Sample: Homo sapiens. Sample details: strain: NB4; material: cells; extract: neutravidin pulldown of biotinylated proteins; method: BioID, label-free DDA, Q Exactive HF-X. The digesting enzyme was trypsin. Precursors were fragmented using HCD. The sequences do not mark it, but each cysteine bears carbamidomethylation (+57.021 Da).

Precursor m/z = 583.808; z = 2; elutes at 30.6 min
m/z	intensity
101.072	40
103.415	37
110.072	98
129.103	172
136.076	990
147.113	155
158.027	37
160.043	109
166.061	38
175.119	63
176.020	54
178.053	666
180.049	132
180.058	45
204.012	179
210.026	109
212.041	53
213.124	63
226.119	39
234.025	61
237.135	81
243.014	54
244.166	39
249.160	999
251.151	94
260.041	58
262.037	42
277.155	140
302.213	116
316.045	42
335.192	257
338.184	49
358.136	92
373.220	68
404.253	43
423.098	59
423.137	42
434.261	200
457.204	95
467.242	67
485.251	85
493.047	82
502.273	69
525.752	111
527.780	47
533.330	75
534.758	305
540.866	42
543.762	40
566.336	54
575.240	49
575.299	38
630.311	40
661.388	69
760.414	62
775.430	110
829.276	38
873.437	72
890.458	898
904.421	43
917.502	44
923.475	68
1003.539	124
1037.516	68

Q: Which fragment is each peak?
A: 147.113 is y1 +K, 335.192 is y3 +ST, 434.261 is y4 +V, 533.330 is y5 +V, 661.388 is y6 +Q, 775.430 is y7 +N, 890.458 is y8 +D, 1003.539 is y9 +I, 502.273 is y9(2+), 277.155 is b2 +YI, 129.103 is y1-H2O, 873.437 is y8-NH3, 249.160 is a2, 575.299 is p-NH3(2+), 358.136 is int. DNQ, 457.204 is int. DNQV, 101.072 is Imm-Q, 136.076 is Imm-Y

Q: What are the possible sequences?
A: YIDNQVVSTK, probability 99%

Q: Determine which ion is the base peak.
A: It is a2 at m/z 249.160: the first 2 residues (YI), charge 1+, minus CO.

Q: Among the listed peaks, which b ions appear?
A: b2.